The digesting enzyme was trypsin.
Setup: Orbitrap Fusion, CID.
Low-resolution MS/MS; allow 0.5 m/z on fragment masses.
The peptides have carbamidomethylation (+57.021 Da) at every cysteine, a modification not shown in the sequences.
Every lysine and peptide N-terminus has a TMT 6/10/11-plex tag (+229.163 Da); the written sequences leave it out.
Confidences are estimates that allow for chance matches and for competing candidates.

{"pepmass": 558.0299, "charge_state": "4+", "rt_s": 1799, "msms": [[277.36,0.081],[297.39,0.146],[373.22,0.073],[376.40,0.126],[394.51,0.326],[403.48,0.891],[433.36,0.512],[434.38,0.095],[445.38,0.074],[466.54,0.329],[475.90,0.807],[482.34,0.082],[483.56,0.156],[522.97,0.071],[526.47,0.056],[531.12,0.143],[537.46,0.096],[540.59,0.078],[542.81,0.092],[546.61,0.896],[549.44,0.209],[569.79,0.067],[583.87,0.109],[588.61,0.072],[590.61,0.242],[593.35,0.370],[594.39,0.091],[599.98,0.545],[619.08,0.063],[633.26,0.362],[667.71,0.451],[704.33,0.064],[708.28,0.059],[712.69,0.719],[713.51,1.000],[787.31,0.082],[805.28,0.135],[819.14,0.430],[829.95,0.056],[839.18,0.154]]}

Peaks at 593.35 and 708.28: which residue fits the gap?
A residue mass of 115.03, that of aspartate (D), matches the observed gap of 114.93.

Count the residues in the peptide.
15 residues.

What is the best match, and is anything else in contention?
{"DHAPDRPFVCPDCGK": "confident, 99%"}

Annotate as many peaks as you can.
{"b12^3": 546.61, "y5^2": 403.48, "b10^3": 475.90, "b10^2": 712.69, "b13^3": 599.98, "y2": 433.36, "b12^2": 819.14, "y3": 593.35, "b9^2": 633.26, "y12^2": 839.18, "y3^2": 297.39, "y5": 805.28, "y1": 376.40, "y2+i": 434.38, "y3+i": 594.39, "b2": 482.34, "y5-H2O": 787.31, "b3^2": 277.36, "y4": 708.28, "y12-H2O^2": 829.95}